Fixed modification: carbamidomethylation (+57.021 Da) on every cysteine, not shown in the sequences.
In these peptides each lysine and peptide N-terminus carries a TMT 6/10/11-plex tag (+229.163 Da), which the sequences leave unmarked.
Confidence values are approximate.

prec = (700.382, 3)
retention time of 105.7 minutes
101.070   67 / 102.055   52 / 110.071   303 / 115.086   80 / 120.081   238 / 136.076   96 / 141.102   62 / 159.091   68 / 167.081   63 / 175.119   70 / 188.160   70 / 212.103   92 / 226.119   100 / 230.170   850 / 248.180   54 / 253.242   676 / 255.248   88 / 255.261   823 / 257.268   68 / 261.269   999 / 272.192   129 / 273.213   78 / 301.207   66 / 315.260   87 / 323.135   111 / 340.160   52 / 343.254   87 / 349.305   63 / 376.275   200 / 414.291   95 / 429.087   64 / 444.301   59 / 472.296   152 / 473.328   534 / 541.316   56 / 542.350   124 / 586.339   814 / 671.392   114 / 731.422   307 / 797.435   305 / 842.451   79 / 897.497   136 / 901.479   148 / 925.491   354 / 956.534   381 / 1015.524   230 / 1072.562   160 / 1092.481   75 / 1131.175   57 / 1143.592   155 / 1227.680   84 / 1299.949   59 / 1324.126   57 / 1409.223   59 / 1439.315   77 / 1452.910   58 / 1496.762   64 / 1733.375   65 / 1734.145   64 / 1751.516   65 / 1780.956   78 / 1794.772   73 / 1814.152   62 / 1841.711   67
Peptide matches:
1) IENPNQFAPQGSNPK (99%)
Share of listed intensity explained: 46% | Bonds covered: 10 of 14 | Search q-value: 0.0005 | Protein's organism: Mytilus galloprovincialis
Assignments: 101.070 = imm(Q), 102.055 = imm(E), 120.081 = imm(F), 230.170 = whole tag, 315.260 = a1+, 340.160 = int. PNQ, 343.254 = b1+, 376.275 = y1+, 444.301 = a2+, 472.296 = b2+, 473.328 = y2+, 586.339 = b3+, 731.422 = y5+, 797.435 = b5+, 842.451 = y6-NH3+, 897.497 = a6+, 925.491 = b6+, 956.534 = y7+, 1072.562 = b7+, 1143.592 = b8+, 1496.762 = y12-NH3+

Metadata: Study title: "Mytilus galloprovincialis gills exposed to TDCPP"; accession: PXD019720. The biological material was derived from Mytilus galloprovincialis. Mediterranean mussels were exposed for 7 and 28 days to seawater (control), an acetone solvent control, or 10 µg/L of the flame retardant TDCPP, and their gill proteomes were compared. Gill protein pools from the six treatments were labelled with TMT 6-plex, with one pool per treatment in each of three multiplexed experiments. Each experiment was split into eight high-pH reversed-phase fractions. Experimental condition: run type: fraction series; material: gills; mixed conditions: control, solvent control (acetone) and TDCPP 10 µg/L at 7 and 28 days; extract: high pH reversed-phase peptide fraction; fraction: fraction 5. The protease here was trypsin. What were the spectra measured on? LTQ Orbitrap Elite.